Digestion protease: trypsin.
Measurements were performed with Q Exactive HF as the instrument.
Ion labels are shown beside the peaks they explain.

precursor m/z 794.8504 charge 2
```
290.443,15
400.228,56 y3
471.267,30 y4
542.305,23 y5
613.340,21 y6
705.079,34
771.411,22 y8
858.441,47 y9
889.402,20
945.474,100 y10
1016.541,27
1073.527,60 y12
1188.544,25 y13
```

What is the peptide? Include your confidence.
GGGNDDGASSSAAAAPQR [0.99]

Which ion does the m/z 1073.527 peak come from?
The peak at m/z 1073.527 is y12: the last 12 residues (GASSSAAAAPQR), charge 1+.